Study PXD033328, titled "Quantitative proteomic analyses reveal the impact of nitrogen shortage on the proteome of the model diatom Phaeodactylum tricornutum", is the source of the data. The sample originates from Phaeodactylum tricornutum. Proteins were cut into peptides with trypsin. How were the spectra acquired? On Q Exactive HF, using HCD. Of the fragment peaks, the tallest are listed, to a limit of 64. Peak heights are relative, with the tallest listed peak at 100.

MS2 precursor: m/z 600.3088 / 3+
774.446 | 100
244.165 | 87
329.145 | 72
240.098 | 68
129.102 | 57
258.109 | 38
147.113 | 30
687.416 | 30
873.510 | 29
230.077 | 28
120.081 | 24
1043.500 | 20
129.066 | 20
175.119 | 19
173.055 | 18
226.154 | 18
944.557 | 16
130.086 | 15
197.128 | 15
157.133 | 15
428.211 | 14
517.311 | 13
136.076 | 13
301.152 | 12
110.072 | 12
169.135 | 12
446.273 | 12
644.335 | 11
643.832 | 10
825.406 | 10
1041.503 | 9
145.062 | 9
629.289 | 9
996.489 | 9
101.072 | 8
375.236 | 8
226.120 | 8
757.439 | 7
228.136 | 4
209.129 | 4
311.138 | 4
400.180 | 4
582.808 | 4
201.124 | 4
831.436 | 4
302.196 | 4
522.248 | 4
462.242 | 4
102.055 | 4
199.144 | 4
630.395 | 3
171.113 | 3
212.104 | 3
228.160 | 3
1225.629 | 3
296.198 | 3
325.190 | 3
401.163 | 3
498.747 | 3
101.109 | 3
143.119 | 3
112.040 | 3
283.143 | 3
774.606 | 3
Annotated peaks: 101.072 immonium Q; 101.109 immonium K; 110.072 immonium H; 120.081 immonium F; 129.102 y1-18; 130.086 y1-17; 145.062 a2; 147.113 y1; 173.055 b2; 226.154 y2-18; 228.136 int(GVA); 230.077 b3; 244.165 y2; 296.198 int(PVV); 301.152 a4; 311.138 b4-18; 329.145 b4; 400.180 b5; 462.242 int(PQVH); 629.289 y5; 643.832 y11^2; 644.335 y11^2 iso1; 825.406 y7
Best hit: DGGVAIPQVHPVVFDPK + an aluminium ion in place of three protons (+23.958 Da) (site open) (prob. 0.90)